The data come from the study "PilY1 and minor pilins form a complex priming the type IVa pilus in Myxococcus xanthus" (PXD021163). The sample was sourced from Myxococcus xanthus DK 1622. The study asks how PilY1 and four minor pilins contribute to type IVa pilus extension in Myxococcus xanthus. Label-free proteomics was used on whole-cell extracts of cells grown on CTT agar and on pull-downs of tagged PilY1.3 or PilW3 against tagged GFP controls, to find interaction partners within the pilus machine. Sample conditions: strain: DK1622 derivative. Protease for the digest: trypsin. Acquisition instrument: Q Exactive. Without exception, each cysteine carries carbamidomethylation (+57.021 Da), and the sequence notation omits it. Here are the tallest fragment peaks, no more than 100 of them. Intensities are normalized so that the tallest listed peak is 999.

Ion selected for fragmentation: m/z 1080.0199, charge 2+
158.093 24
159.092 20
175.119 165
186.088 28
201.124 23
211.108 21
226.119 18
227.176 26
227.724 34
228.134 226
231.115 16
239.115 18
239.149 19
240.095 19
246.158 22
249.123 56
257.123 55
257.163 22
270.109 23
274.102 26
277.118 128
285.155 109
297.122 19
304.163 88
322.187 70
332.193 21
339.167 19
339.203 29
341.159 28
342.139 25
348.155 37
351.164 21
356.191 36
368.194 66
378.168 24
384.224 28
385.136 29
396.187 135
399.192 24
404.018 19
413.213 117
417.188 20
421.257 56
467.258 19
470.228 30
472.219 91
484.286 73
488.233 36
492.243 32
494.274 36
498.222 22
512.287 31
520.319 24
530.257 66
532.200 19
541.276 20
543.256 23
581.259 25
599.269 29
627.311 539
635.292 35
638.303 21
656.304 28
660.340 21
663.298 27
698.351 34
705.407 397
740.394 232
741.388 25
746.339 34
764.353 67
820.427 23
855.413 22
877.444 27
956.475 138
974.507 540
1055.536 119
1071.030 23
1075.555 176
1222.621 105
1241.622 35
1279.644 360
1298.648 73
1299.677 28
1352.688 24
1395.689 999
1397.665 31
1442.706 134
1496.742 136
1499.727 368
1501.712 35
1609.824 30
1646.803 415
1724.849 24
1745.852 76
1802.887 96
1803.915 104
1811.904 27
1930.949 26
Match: FEASDLTPGWVTDLPPEER 0.99
Calculated mass: 2158.0219 Da; Precursor error: +1.6 ppm; Observed mass: 2158.025 Da
Fragment annotation: 1395.689 is y12, 627.311 is y5, 740.394 is y6, 175.119 is y1, 956.475 is y8, 1496.742 is y13, 277.118 is b2, 1055.536 is y9, 304.163 is y2, 1298.648 is y11, 764.353 is b7, 530.257 is y4, 249.123 is a2, 348.155 is b3, 1241.622 is y10, 746.339 is b7-H2O, 698.351 is y12^2+, 1609.824 is y14, 656.304 is int. PGWVTD, 341.159 is int. PGW, 663.298 is b6, 1811.904 is y16, 274.102 is int. ASD, 1724.849 is y15, 158.093 is y1-NH3, 855.413 is y7, 541.276 is int. PGWVT, 159.092 is imm W, 532.200 is b5-H2O